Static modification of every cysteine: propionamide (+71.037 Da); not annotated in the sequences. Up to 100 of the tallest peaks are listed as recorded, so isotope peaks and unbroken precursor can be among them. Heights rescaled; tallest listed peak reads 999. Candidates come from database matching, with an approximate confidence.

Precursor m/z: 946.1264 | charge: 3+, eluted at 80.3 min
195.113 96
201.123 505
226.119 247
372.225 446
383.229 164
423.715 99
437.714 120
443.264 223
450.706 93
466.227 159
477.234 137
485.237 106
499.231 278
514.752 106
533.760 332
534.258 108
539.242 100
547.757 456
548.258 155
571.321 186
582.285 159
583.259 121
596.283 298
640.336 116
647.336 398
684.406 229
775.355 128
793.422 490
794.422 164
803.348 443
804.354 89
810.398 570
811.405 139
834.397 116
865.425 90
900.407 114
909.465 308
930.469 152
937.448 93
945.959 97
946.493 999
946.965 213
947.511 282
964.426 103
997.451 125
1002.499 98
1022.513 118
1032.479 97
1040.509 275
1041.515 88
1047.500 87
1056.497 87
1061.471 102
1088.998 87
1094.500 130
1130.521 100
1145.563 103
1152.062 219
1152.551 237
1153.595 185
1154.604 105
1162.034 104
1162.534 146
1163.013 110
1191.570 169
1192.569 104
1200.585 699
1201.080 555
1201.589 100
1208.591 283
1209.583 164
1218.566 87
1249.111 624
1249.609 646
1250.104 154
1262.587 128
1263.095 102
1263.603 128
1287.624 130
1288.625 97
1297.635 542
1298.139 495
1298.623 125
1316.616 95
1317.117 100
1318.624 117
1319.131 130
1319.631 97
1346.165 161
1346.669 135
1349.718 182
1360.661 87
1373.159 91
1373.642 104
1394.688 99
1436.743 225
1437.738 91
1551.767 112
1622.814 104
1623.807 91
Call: TVLSLFDEEEDKM(ox)EDQNIIQAPQK
ID confidence: probable, 90%
Other contenders: none found
Modifications: oxidation on M13
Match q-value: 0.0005
Measured neutral mass: 2835.357 Da
Annotation: 201.123 b2; 372.225 y3; 684.406 y6; 443.264 y4; 571.321 y5; 383.229 b4-H2O; 1162.534 y19^2 isotope; 1319.131 y22^2 isotope; 1318.624 y22^2; 1162.034 y19^2; 1319.631 y22^2 2nd isotope; 1218.566 y20^2

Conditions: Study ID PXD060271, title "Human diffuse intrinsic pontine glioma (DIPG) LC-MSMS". The sample material stems from Homo sapiens. The proteins underwent trypsin digestion. MS2 spectra: HCD, acquired on Q Exactive HF.